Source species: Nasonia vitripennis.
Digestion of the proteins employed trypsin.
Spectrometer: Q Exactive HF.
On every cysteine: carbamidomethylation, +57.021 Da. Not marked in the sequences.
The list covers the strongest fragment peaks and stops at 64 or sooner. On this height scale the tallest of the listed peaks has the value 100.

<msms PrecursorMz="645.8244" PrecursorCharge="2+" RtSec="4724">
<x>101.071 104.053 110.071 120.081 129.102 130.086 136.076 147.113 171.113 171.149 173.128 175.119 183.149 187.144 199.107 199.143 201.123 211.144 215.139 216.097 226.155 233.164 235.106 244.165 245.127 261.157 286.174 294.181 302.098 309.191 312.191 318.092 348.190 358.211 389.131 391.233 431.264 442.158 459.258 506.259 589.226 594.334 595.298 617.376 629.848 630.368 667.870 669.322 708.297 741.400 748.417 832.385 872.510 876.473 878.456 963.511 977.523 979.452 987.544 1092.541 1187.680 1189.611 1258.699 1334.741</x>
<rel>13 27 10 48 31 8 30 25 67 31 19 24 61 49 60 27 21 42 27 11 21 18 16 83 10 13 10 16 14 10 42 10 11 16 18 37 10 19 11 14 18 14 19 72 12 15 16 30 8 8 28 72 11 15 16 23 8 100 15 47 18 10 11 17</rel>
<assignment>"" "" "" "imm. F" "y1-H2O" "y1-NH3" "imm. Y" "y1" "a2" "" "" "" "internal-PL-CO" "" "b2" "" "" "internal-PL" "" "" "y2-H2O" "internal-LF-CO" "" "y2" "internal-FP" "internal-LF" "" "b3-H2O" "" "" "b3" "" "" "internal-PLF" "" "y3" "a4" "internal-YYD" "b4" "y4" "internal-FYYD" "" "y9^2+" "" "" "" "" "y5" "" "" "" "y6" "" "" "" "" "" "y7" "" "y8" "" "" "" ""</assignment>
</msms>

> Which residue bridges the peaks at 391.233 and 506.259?
Gap of 115.026 observed, consistent with residue mass 115.027 for aspartate (D).

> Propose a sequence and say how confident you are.
TPLFYYDFPK - almost certain, 99%

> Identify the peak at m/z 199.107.
The ion at m/z 199.107 is b2, corresponding to the first 2 residues (TP), charge 1+.